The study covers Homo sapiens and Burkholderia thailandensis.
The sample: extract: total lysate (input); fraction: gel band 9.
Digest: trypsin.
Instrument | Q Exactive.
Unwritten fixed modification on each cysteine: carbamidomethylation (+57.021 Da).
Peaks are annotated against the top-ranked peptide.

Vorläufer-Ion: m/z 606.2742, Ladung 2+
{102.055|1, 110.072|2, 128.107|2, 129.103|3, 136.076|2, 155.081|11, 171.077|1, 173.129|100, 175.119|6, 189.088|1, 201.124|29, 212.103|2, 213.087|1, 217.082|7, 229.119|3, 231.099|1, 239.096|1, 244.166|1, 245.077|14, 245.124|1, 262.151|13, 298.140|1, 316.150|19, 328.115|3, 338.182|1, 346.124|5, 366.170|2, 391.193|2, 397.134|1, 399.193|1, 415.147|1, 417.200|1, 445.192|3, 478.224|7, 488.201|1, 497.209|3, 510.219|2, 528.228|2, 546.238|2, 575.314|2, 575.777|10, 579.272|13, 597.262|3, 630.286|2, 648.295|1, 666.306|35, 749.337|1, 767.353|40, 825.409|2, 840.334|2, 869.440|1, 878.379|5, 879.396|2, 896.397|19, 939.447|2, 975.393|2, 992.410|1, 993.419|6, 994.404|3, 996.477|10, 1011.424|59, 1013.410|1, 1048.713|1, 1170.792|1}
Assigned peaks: 102.06 -> immonium E, 171.08 -> internal-TS-H2O, 173.13 -> a_2, 175.12 -> y_1, 189.09 -> internal-TS, 201.12 -> b_2, 213.09 -> internal-ET-H2O, 217.08 -> internal-SE, 229.12 -> internal-LD, 231.10 -> internal-ET, 245.08 -> internal-DE, 245.12 -> y_2-NH3, 262.15 -> y_2, 298.14 -> b_3-H2O, 316.15 -> b_3, 328.12 -> internal-DET-H2O, 346.12 -> internal-DET, 391.19 -> y_3, 417.20 -> a_4, 445.19 -> b_4, 478.22 -> y_4, 497.21 -> y_9-H2O(2+), 528.23 -> b_5-H2O, 546.24 -> b_5, 579.27 -> y_5, 597.26 -> parent-H2O(2+), 648.30 -> y_6-H2O, 666.31 -> y_6, 749.34 -> y_7-H2O, 767.35 -> y_7, 878.38 -> y_8-H2O, 896.40 -> y_8, 993.42 -> y_9-H2O, 994.40 -> y_9-NH3, 1011.42 -> y_9
Match: SLDETSTSESR
Estimated probability: 0.99
PTMs: none | Precursor mass error: +2.1 ppm | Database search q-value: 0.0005 | From protein: Alpha-ketoglutarate permease (C7S16_0543, A0AAW9CUS8) | Protein positions: 215-225 | Measured neutral mass: 1210.534 Da | Residues the ladder does not order: S1-L2